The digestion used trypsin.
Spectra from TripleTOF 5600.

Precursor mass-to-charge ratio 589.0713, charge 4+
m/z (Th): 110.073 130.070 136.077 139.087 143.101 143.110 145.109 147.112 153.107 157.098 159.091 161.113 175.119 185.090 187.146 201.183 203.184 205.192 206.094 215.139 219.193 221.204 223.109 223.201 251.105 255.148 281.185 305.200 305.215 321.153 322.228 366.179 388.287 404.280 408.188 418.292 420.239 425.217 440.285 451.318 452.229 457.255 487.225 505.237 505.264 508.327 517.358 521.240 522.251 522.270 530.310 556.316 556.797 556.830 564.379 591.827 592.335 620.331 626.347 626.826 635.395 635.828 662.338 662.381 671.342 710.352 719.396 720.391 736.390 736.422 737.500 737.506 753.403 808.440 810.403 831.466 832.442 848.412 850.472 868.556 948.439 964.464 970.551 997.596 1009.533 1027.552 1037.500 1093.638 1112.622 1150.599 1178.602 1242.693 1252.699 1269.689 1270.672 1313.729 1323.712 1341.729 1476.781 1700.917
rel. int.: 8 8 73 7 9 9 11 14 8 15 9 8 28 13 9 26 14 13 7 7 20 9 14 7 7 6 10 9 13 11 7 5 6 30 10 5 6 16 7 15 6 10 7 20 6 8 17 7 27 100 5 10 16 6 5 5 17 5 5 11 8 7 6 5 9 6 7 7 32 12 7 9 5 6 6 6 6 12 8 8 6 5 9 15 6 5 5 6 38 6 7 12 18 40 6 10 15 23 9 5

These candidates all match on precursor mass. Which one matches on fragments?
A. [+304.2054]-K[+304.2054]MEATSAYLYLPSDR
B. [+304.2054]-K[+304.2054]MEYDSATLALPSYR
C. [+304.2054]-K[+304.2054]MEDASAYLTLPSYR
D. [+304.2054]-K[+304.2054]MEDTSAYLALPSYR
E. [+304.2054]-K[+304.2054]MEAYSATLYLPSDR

Candidate C. Matched ions (b and y): 4 for A, 6 for B, 11 for C, 7 for D and 4 for E.

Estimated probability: 0.99
Fragment ions:
- y1, 175.119
- y3, 425.217
- y4, 522.270
- y6, 736.390
- b1, 737.506
- b2, 868.556
- b3, 997.596
- b4, 1112.622
- b5(2+), 592.335
- b6, 1270.672
- b7, 1341.729
- y2-17, 321.153
- y3-17, 408.188
- y4-17, 505.237
- y7-18, 831.466
- y7-17, 832.442
- b6-18, 1252.699
- b7-18, 1323.712
- b10-18, 1700.917
- a6, 1242.693
- a7, 1313.729
- imm. Y, 136.077
- intact tag, 305.215